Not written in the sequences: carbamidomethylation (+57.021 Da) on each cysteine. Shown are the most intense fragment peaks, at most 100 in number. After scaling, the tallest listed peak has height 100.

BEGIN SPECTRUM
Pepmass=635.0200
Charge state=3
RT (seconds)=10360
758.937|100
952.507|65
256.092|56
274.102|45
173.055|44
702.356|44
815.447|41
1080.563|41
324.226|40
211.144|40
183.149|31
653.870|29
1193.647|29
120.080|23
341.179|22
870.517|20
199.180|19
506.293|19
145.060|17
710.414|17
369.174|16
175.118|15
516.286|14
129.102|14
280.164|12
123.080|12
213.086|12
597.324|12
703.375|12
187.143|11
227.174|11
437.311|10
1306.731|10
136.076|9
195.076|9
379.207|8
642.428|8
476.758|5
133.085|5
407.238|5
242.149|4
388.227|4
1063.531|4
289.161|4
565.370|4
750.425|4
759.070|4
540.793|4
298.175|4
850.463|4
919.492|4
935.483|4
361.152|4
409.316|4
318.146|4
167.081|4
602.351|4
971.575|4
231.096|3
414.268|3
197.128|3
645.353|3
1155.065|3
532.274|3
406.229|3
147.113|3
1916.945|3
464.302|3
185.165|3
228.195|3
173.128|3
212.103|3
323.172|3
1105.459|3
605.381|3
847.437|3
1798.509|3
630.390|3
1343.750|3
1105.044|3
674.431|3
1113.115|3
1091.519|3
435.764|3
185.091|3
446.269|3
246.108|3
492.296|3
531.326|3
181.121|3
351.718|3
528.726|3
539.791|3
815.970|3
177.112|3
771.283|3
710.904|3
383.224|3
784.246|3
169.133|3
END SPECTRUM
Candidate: (carb)-ETLPLLLQHLWQVNR (99%)
PTMs: carbamylation on the N-terminus
Precursor error: -4.9 ppm
Matched intensity: 66%
Protein match: MMS19 nucleotide excision repair protein homolog (MMS19, Q96T76)
Location: 571-585
Taxon: Homo sapiens
Observed mass: 1902.038 Da
Order not shown by the fragments: P4-L5, L10-W11
Annotated peaks: 758.937 = y12²⁺, 952.507 = y7, 256.092 = b2-H2O, 274.102 = b2, 173.055 = b1, 815.447 = y6, 1080.563 = y8, 324.226 = internal-LPL, 211.144 = internal-LP, 183.149 = internal-LP-CO, 653.870 = y10²⁺, 1193.647 = y9, 199.180 = internal-LL-CO, 506.293 = y12³⁺, 145.060 = a1, 369.174 = b3-H2O, 175.118 = y1, 516.286 = y4, 597.324 = b5, 227.174 = internal-LL, 437.311 = internal-LPLL, 1306.731 = y10, 379.207 = internal-LQH, 476.758 = y7²⁺, 242.149 = internal-LQ, 388.227 = y3, 1063.531 = y8-NH3, 289.161 = y2, 565.370 = internal-PLLLQ, 750.425 = y12-NH3²⁺, 935.483 = y7-NH3, 645.353 = y10-NH3²⁺, 532.274 = y8-NH3²⁺, 246.108 = a2

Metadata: The sample derives from Homo sapiens. Recorded for this sample: run type: fraction series; strain: HEK293; material: cells; dose: 1 mg peptide; fraction: 03. Digestion was done with trypsin. Fragmentation mode: HCD.